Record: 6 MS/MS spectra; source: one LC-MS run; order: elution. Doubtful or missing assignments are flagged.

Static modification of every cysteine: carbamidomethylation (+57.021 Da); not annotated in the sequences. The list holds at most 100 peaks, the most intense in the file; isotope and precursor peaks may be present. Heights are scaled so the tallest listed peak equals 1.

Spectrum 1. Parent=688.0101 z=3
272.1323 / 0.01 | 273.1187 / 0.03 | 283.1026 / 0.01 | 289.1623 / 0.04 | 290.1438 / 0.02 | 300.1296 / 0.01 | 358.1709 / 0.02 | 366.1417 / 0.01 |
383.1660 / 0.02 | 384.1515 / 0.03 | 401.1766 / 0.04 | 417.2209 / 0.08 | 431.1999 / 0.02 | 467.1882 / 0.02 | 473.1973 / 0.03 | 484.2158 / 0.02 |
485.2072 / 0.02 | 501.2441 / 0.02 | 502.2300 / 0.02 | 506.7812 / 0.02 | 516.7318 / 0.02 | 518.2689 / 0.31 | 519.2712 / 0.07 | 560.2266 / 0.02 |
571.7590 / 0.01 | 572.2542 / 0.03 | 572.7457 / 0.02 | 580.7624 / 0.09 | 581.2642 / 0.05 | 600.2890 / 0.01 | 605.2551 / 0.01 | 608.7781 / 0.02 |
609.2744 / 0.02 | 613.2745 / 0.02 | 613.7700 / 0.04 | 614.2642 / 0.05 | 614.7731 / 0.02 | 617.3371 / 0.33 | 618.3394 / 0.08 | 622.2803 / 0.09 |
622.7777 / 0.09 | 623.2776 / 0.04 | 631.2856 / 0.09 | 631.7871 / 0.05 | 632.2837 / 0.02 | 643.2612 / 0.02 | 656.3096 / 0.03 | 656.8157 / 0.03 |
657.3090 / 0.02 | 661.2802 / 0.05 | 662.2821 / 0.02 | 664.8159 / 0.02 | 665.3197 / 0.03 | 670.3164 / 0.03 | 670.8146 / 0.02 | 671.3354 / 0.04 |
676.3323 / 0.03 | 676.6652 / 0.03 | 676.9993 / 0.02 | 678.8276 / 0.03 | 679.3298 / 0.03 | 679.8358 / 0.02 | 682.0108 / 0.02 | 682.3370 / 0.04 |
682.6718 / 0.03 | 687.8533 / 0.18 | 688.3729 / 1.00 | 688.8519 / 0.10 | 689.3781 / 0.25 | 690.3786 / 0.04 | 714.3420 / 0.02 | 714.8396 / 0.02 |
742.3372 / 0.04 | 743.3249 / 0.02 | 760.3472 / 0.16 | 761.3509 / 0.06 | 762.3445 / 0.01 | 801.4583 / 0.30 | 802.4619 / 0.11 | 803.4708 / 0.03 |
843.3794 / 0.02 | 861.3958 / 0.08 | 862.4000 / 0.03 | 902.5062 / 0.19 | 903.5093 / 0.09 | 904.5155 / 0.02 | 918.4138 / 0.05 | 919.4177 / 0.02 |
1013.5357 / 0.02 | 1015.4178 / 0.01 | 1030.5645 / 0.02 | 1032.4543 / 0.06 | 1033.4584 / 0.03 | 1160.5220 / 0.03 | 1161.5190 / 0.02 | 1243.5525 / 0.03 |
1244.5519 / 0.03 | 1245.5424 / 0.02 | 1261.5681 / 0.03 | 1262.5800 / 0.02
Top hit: KNDDSTVTGNQTLAVTQNR, 99%
Molecular formula: C82H140N28O34
Backbone bonds with an ion: 14 of 18
Ions assigned: 272.1323 [y2-NH3]; 273.1187 [internal-TGN]; 289.1623 [y2]; 300.1296 [internal-GNQ]; 358.1709 [b3]; 401.1766 [internal-TGNQ]; 417.2209 [y3]; 431.1999 [b8(2+)]; 473.1973 [b4]; 501.2441 [y4-NH3]; 506.7812 [y9-H2O(2+)]; 516.7318 [b10(2+)]; 518.2689 [y4]; 519.2712 [y4 isotope]; 560.2266 [b5]; 571.7590 [b11-H2O(2+)]; 572.2542 [b11-NH3(2+)]; 580.7624 [b11(2+)]; 581.2642 [b11(2+) isotope]; 617.3371 [y5]; 618.3394 [y5 isotope]; 622.2803 [b12-H2O(2+)]; 622.7777 [b12-H2O(2+) isotope]; 623.2776 [b12-H2O(2+) 2nd isotope]; 631.2856 [b12(2+)]; 631.7871 [b12(2+) isotope]; 632.2837 [b12(2+) 2nd isotope]; 643.2612 [b6-H2O]; 661.2802 [b6]; 662.2821 [b6 isotope]; 678.8276 [b13-H2O(2+)]; 679.3298 [b13-H2O(2+) isotope]; 679.8358 [b13-H2O(2+) 2nd isotope]; 682.0108 [precursor-H2O(3+)]; 682.3370 [precursor-NH3(3+)]; 682.6718 [precursor-NH3(3+) isotope]; 714.3420 [b14-H2O(2+)]; 714.8396 [b14-H2O(2+) isotope]; 742.3372 [b7-H2O]; 743.3249 [b7-NH3]; 760.3472 [b7]; 761.3509 [b7 isotope]; 801.4583 [y7]; 802.4619 [y7 isotope]; 803.4708 [y7 2nd isotope]; 843.3794 [b8-H2O]; 861.3958 [b8]; 862.4000 [b8 isotope]; 902.5062 [y8]; 903.5093 [y8 isotope]; 904.5155 [y8 2nd isotope]; 918.4138 [b9]; 919.4177 [b9 isotope]; 1013.5357 [y9-NH3]; 1015.4178 [b10-NH3]; 1030.5645 [y9]; 1032.4543 [b10]; 1033.4584 [b10 isotope]; 1160.5220 [b11]; 1161.5190 [b11 isotope]; 1243.5525 [b12-H2O]; 1244.5519 [b12-H2O isotope]; 1261.5681 [b12]; 1262.5800 [b12 isotope]

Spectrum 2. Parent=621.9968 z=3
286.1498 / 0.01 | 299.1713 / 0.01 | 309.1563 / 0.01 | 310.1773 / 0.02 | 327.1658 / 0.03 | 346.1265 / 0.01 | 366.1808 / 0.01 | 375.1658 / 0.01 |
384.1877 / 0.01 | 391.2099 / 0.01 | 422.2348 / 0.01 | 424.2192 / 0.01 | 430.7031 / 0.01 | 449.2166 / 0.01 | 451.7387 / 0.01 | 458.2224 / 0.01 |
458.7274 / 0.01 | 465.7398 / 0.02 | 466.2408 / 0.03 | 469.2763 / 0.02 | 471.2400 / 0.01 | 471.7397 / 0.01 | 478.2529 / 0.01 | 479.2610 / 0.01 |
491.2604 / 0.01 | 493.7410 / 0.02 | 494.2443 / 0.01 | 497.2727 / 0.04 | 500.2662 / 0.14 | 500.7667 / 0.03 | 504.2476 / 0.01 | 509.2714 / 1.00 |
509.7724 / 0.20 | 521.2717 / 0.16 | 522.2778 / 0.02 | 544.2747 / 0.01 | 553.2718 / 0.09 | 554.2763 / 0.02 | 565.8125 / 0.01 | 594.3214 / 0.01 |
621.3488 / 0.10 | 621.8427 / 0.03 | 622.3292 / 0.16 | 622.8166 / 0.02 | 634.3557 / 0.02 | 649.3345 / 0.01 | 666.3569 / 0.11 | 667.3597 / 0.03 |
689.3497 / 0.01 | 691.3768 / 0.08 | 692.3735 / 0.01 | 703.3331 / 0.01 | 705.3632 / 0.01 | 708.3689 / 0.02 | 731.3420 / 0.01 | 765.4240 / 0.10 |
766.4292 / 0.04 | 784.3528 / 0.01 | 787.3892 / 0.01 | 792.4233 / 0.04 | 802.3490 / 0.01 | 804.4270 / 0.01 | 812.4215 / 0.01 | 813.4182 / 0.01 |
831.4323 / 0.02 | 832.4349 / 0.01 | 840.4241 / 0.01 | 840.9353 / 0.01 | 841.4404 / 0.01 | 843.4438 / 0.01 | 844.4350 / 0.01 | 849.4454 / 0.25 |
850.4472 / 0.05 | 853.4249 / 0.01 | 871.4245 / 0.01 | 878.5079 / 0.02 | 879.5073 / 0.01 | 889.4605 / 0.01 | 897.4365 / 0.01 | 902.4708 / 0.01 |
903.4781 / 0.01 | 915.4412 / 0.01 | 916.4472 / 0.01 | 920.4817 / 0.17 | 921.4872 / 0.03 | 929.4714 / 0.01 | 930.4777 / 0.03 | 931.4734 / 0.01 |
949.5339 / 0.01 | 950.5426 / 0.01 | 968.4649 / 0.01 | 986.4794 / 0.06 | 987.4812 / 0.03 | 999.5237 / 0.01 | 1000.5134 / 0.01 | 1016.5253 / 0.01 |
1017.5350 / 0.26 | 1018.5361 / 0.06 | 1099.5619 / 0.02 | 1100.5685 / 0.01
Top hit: AIEEKDTQAIVLSYQR, 90%
Molecular formula: C81H134N22O28
Backbone bonds with an ion: 8 of 15
Ions assigned: 286.1498 [y2-NH3]; 449.2166 [y3-NH3]; 458.2224 [b8(2+)]; 458.7274 [b8(2+) isotope]; 466.2408 [y3]; 493.7410 [b9(2+)]; 494.2443 [b9(2+) isotope]; 553.2718 [y4]; 554.2763 [y4 isotope]; 649.3345 [y5-NH3]; 666.3569 [y5]; 667.3597 [y5 isotope]; 765.4240 [y6]; 766.4292 [y6 isotope]; 787.3892 [b7]; 831.4323 [y14-H2O(2+)]; 840.4241 [y14(2+)]; 878.5079 [y7]; 879.5073 [y7 isotope]; 897.4365 [b8-H2O]; 915.4412 [b8]; 916.4472 [b8 isotope]; 968.4649 [b9-H2O]; 986.4794 [b9]; 987.4812 [b9 isotope]; 1099.5619 [b10]; 1100.5685 [b10 isotope]
Likely co-fragmented peptide: LIPAGTGLPNYK (2+), giving 310.1773 [y2]; 424.2192 [y3]; 521.2717 [y4]; 634.3557 [y5]; 691.3768 [y6]; 792.4233 [y7]; 849.4454 [y8]; 920.4817 [y9]; 1017.5350 [y10]

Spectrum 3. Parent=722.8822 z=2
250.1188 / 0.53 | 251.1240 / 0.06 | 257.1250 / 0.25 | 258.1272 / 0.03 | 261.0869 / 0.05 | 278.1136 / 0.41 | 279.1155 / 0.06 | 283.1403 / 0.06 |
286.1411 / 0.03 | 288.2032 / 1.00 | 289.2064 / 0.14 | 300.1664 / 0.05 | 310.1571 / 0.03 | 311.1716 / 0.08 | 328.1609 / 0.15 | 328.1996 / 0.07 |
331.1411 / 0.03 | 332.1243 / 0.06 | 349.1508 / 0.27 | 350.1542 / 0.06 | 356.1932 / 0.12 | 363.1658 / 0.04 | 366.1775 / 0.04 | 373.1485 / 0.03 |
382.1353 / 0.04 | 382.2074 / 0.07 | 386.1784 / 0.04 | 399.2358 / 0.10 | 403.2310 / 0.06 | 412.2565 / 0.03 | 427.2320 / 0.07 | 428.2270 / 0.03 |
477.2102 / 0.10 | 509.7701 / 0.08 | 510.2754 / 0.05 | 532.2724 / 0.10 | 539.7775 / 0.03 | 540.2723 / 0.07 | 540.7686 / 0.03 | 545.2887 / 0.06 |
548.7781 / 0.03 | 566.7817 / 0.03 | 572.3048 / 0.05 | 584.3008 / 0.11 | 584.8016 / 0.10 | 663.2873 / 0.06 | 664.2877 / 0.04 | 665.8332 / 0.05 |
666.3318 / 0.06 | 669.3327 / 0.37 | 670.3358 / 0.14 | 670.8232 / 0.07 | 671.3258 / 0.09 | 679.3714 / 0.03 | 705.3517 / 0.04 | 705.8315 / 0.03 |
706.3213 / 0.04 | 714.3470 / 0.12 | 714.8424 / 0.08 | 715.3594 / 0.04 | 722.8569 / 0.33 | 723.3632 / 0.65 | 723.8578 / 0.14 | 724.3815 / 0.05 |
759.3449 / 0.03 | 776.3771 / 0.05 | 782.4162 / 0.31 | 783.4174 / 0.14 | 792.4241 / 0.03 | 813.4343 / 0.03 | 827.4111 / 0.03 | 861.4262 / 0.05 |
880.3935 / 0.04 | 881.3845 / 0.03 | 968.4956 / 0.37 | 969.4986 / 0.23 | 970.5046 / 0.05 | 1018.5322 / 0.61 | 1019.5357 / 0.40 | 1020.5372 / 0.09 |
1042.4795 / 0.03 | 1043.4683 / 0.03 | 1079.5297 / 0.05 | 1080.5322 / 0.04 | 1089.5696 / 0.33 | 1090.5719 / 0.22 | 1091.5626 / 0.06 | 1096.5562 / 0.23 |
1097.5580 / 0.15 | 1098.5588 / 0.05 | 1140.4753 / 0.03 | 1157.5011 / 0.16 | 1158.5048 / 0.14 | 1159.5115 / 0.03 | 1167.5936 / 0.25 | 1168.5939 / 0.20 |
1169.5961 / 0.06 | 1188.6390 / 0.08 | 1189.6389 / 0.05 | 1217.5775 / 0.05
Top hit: GGAAVAPENTLAAFR, 90%
Molecular formula: C63H101N19O20
Backbone bonds with an ion: 3 of 14
Ions assigned: 257.1250 [b4]; 258.1272 [b4 isotope]; 328.1996 [a5]; 356.1932 [b5]; 399.2358 [a6]; 427.2320 [b6]; 509.7701 [y9(2+)]; 510.2754 [y9(2+) isotope]; 545.2887 [y10(2+)]; 1018.5322 [y9]; 1019.5357 [y9 isotope]; 1020.5372 [y9 2nd isotope]; 1089.5696 [y10]; 1090.5719 [y10 isotope]; 1188.6390 [y11]; 1189.6389 [y11 isotope]
Likely co-fragmented peptide: NYAQWLHEDIR (2+), giving 278.1136 [b2]; 288.2032 [y2]; 349.1508 [b3]; 403.2310 [y3]; 477.2102 [b4]; 532.2724 [y4]; 663.2873 [b5]; 669.3327 [y5]; 776.3771 [b6]; 782.4162 [y6]; 968.4956 [y7]; 1042.4795 [b8]; 1096.5562 [y8]; 1157.5011 [b9]; 1167.5936 [y9]

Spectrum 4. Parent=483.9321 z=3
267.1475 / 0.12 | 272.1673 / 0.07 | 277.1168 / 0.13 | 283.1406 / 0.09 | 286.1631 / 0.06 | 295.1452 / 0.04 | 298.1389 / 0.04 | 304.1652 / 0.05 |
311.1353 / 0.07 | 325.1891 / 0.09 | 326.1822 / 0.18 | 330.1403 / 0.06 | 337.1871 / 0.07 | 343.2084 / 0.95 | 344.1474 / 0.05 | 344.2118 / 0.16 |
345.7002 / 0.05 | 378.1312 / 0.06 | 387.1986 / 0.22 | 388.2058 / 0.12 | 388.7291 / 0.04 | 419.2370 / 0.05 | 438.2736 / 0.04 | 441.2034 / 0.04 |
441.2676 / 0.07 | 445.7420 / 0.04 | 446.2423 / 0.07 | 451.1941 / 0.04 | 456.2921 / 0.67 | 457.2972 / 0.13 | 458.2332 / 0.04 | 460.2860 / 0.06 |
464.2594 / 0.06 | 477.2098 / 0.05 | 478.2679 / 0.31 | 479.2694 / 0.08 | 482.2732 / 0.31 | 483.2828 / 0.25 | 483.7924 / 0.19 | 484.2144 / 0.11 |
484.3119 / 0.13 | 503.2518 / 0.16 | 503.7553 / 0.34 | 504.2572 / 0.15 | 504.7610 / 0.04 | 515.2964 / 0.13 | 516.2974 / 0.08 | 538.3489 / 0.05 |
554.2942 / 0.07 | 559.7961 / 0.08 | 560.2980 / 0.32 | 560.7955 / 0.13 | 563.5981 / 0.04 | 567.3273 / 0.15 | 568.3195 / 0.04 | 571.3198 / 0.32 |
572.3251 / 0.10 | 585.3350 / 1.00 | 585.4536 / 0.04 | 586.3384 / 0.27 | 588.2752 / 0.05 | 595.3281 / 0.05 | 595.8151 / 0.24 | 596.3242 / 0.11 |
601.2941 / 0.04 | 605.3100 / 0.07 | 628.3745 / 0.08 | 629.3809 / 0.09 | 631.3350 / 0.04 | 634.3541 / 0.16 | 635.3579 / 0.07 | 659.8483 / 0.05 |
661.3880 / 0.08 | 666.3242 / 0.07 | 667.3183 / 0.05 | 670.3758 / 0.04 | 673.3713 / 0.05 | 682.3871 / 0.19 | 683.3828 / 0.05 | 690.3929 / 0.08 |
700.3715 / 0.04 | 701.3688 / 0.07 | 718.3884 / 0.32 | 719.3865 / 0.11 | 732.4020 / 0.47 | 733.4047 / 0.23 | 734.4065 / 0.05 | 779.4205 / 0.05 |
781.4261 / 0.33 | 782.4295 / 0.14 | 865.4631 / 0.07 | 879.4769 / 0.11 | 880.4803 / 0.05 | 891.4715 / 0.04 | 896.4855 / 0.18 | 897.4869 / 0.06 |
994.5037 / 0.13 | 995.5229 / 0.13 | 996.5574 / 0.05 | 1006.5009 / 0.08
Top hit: LKGSGQFFELPAR, 90%
Molecular formula: C67H104N18O18
Backbone bonds with an ion: 5 of 12
Ions assigned: 267.1475 [internal-FF-CO]; 277.1168 [internal-FE]; 286.1631 [b6(2+)]; 295.1452 [internal-FF]; 326.1822 [y3-NH3]; 330.1403 [internal-GSGQ]; 343.2084 [y3]; 344.2118 [y3 isotope]; 456.2921 [y4]; 457.2972 [y4 isotope]; 554.2942 [b10(2+)]; 567.3273 [y5-H2O]; 571.3198 [b6]; 572.3251 [b6 isotope]; 585.3350 [y5]; 586.3384 [y5 isotope]; 659.8483 [y12-H2O(2+)]; 690.3929 [a7]; 700.3715 [b7-H2O]; 718.3884 [b7]; 719.3865 [b7 isotope]; 732.4020 [y6]; 733.4047 [y6 isotope]; 734.4065 [y6 2nd isotope]; 865.4631 [b8]; 879.4769 [y7]; 880.4803 [y7 isotope]; 994.5037 [b9]

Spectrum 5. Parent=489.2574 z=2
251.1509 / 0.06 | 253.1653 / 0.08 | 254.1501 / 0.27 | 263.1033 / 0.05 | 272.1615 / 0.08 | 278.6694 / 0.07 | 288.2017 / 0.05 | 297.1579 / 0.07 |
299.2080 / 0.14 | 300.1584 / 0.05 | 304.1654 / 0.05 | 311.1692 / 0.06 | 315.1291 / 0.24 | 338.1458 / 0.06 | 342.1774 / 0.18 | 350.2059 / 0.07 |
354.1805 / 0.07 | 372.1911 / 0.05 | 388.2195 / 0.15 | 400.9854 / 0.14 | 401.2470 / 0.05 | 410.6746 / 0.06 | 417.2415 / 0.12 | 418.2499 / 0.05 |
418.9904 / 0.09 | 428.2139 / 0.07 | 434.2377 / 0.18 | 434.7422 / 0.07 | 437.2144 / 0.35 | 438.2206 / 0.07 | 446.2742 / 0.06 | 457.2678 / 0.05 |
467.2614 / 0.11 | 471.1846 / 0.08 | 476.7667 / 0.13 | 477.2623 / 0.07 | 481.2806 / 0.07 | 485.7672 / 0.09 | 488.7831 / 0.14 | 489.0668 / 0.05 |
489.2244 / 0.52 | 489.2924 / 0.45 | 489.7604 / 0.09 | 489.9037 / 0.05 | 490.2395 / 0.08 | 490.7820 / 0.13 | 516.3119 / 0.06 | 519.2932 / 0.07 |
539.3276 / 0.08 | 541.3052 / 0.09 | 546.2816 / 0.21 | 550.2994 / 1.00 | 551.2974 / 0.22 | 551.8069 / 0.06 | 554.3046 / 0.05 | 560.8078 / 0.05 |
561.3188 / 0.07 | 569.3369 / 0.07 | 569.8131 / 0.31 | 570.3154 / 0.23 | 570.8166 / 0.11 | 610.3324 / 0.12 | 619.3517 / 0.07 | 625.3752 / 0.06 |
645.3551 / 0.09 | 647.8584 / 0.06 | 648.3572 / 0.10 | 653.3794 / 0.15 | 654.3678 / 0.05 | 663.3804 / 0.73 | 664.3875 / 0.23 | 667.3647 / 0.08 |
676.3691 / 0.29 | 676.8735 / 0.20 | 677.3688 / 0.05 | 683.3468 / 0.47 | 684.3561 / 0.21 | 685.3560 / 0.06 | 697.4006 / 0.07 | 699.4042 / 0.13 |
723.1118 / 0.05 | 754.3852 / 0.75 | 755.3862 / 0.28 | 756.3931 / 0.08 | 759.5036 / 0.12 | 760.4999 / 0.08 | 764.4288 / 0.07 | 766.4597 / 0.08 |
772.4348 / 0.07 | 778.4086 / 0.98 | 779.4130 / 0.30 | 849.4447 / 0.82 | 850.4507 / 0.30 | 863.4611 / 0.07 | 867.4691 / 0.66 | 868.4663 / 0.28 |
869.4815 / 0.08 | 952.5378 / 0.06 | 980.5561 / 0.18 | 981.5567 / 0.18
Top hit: ENAILFDR, 65%; else something else, 35%
Ions assigned: 315.1291 [b3]; 428.2139 [b4]; 437.2144 [y3]; 438.2206 [y3 isotope]; 541.3052 [b5]; 550.2994 [y4]; 663.3804 [y5]; 664.3875 [y5 isotope]

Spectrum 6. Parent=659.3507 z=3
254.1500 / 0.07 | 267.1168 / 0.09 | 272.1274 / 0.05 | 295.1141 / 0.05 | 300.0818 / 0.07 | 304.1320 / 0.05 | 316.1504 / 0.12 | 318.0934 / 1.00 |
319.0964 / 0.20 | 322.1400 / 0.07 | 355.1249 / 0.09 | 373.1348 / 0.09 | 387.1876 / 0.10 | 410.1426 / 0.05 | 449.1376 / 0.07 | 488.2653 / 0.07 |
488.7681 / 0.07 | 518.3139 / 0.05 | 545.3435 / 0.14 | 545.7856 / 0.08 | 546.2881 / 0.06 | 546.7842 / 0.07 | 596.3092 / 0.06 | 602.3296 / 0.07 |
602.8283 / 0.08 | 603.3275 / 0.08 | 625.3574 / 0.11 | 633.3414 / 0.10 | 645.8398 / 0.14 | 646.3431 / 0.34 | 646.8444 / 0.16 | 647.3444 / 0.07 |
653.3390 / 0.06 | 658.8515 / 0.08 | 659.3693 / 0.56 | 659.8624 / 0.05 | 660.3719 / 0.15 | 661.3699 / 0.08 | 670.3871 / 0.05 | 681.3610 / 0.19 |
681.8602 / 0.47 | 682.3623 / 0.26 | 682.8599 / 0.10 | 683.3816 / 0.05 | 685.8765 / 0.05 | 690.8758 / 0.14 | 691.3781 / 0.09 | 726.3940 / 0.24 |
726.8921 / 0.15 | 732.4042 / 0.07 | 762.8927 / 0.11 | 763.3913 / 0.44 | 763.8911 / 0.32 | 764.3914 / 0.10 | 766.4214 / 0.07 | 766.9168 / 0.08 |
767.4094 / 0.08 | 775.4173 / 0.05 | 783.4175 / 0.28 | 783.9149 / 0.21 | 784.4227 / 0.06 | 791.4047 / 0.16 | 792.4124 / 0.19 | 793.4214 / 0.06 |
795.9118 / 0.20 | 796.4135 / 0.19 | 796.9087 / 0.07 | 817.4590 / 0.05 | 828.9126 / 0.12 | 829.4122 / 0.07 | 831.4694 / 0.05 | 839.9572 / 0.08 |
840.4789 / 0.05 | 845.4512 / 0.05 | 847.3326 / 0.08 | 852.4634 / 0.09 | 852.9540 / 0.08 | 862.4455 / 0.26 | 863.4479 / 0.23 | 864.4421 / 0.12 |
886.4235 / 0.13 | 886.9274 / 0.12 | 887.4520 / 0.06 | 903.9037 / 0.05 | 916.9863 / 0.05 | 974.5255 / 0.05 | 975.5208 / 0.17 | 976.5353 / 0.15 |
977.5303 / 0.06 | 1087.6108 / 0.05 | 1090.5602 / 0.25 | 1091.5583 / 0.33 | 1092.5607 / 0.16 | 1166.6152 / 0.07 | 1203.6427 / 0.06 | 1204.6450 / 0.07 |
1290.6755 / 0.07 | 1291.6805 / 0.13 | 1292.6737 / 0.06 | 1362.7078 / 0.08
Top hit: [Gln->pyro-Glu]-QSVLNAMANVRPSHLLDK, 90%
Molecular formula: C85H142N26O26S
Backbone bonds with an ion: 4 of 17
Ions assigned: 596.3092 [b6]; 690.8758 [y12(2+)]; 691.3781 [y12(2+) isotope]; 726.3940 [y13(2+)]; 726.8921 [y13(2+) isotope]; 783.4175 [y14(2+)]; 783.9149 [y14(2+) isotope]; 784.4227 [y14(2+) 2nd isotope]; 839.9572 [y15(2+)]
Likely co-fragmented peptide: SDDMYASIDLAMDKIER (3+), giving 318.0934 [b3]; 449.1376 [b4]; 545.3435 [y4]; 660.3719 [y5]; 862.4455 [y7]; 1090.5602 [y9]; 1203.6427 [y10]; 1290.6755 [y11]

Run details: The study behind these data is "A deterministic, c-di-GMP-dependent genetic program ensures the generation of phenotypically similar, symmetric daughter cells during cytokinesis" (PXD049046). The sample was obtained from Myxococcus xanthus. The sample: material: cells; treatment: biotin 100 µM and cephalexin 35 µg/ml; time: 4 h; medium: 1% CTT liquid medium; extract: streptavidin enrichment of biotinylated proteins, on-bead tryptic digest. Enzyme used for proteolysis: trypsin. MS/MS on Orbitrap Exploris 480, fragmentation by HCD.